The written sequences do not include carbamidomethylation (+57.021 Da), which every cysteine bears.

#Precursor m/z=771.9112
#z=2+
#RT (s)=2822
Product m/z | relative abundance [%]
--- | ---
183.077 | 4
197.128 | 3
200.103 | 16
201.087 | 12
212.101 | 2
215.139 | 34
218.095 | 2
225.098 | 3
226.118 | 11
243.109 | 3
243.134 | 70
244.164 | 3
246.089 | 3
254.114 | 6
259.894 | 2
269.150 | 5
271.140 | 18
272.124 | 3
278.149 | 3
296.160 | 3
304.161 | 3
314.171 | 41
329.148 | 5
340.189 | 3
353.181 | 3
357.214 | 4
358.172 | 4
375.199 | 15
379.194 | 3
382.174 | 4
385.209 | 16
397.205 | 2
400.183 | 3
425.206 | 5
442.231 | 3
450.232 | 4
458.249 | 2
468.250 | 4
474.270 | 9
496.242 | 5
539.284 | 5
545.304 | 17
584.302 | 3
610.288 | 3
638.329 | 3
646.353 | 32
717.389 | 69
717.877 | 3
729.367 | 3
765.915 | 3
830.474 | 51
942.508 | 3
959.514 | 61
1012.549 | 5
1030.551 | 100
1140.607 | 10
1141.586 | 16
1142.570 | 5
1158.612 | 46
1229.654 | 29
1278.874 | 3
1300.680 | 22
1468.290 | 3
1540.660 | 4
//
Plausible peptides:
#1 LEAAQAELATAVAER (prob. 0.99)
Precursor error: +1.9 ppm; Explained intensity: 87%; Cleavages seen: 12 of 14; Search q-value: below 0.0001; Organism: Leishmania mexicana; Order not shown by the fragments: L1-E2, E14-R15
Explained peaks:
ion	m/z
y2	304.161
y3	375.199
y4	474.270
y5	545.304
y6	646.353
y7	717.389
y8	830.474
y9	959.514
y10	1030.551
y11	1158.612
y12	1229.654
y13	1300.680
b2	243.134
b3	314.171
b4	385.209
b6	584.302
y3-17	358.172
y10-18	1012.549
y11-18	1140.607
y11-17	1141.586
b3-18	296.160
b5-17	496.242
a2	215.139
a4	357.214
internal EA-18	183.077
internal AQ	200.103
internal EA	201.087
internal EAA-18	254.114
internal AAQ	271.140
internal EAA	272.124
internal QAE	329.148
internal EAAQ	400.183
internal QAEL	442.231

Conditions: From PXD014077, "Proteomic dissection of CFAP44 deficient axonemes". The sample was taken from Leishmania mexicana MHOM/GT/2001/U1103. Recorded for this sample: strain: MHOM/GT/2001/U1103 Cas9 T7; material: flagellar skeletons (axonemes) of promastigotes; genotype: parental (Cas9 T7); extract: detergent- and salt-insoluble flagellar skeleton fraction. Digestion was done with trypsin. Setup: Q Exactive, HCD.